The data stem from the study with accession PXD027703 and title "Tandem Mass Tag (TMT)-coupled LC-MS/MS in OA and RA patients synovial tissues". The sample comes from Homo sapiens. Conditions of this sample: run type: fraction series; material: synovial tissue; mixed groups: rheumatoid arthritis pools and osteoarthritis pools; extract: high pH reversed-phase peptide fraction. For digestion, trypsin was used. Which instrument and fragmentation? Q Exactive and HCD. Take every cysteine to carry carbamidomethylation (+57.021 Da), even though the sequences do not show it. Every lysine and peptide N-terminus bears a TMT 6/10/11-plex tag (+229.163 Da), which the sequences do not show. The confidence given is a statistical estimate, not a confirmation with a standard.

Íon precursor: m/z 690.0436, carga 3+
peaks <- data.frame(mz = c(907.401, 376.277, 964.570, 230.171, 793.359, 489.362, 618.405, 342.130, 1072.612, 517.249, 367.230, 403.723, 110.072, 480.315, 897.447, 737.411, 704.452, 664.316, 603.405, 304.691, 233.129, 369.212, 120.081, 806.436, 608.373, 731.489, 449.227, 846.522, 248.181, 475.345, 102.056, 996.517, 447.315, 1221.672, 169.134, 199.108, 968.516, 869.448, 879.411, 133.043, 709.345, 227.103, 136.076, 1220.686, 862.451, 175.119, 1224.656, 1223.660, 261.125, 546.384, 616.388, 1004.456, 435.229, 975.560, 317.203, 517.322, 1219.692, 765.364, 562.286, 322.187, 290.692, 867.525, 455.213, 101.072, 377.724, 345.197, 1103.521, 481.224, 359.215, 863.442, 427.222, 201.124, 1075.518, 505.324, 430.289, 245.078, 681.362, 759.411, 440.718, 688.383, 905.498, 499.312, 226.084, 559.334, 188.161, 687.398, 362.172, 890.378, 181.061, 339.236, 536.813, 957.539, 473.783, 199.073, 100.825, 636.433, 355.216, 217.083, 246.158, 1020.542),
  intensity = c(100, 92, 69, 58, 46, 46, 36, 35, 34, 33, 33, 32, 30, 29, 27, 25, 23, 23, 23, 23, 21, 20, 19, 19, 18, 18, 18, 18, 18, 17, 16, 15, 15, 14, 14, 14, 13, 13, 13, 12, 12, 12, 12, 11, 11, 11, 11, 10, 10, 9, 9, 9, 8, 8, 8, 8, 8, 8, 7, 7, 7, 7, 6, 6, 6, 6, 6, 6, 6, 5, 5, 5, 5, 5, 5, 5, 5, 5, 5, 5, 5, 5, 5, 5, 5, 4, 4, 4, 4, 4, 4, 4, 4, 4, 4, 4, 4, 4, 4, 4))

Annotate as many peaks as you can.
[(101.072, "immonium Q"), (102.056, "immonium E"), (110.072, "immonium H"), (133.043, "immonium C(cam)"), (230.171, "tag ion"), (304.691, "b3(2+)"), (339.236, "a1"), (342.130, "PED internal"), (367.230, "b1"), (369.212, "b4(2+)"), (376.277, "y1"), (440.718, "b5-NH3(2+)"), (449.227, "b5(2+)"), (455.213, "PEDL internal"), (480.315, "b2"), (489.362, "y2"), (536.813, "y7(2+)"), (608.373, "b3"), (618.405, "y3"), (731.489, "y4"), (737.411, "b4"), (846.522, "y5"), (869.448, "a5"), (897.447, "b5"), (968.516, "a6"), (975.560, "y6"), (996.517, "b6"), (1072.612, "y7")]

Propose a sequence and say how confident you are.
HIQECVPEDLELK
ID confidence: 99%